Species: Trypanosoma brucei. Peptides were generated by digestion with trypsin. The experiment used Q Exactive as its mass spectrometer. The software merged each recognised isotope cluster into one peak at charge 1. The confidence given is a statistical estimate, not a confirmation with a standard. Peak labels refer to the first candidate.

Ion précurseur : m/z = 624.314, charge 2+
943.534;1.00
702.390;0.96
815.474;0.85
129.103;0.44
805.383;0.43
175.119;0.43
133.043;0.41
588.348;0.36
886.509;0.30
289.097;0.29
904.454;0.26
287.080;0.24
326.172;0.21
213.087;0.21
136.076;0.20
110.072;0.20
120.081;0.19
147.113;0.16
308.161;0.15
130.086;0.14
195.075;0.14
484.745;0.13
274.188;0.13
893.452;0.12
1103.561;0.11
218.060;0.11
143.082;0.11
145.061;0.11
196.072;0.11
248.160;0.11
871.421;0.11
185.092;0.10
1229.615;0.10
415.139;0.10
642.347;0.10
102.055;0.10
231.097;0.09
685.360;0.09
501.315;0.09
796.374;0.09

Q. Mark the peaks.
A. immonium C(cam) 133.043 | b(2) 145.061 | y(1) 175.119 | int(C[Carbamidomethyl]G) 218.060 | y(2) 274.188 | b(3)-H2O 287.080 | int(C[Carbamidomethyl]GA) 289.097 | b(5)-H2O 415.139 | y(4) 501.315 | y(5) 588.348 | y(6)-NH3 685.360 | y(6) 702.390 | y(7) 815.474 | y(8) 886.509 | y(9) 943.534 | y(10) 1103.561

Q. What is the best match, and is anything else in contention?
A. GSC[Carbamidomethyl]GALNSNIVR (99%)

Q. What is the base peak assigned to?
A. The peak at m/z 943.534 belongs to y(9), i.e. the last 9 residues (GALNSNIVR), charge 1+.

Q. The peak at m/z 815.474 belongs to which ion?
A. m/z 815.474 is identified as y(7), representing the last 7 residues (LNSNIVR), charge 1+.

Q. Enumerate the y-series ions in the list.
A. y1, y2, y4, y5, y6, y7, y8, y9 and y10.